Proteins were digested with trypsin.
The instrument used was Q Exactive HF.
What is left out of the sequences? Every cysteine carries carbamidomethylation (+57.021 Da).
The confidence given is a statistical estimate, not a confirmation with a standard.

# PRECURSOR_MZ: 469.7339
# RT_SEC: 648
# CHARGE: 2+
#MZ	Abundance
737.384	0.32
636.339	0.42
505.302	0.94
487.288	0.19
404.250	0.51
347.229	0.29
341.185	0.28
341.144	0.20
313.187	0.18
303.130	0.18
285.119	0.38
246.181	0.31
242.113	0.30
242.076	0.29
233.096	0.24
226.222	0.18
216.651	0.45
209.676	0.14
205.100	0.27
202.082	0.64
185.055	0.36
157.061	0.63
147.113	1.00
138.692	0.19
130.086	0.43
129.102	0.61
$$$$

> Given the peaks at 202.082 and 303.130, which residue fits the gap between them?
With a residue mass of 101.048, threonine (T) matches the gap of 101.048.

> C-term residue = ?
Lysine, K.

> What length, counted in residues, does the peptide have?
9 amino acid residues.

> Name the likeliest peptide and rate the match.
* SNTMTGTVK, 0.99

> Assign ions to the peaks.
129.10 = y1-H2O, 130.09 = y1-NH3, 147.11 = y1, 185.06 = b2-NH3, 202.08 = b2, 205.10 = int. TM-CO, 233.10 = int. TM, 246.18 = y2, 285.12 = b3-H2O, 303.13 = b3, 347.23 = y3, 404.25 = y4, 487.29 = y5-H2O, 505.30 = y5, 636.34 = y6, 737.38 = y7

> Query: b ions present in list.
b2 and b3.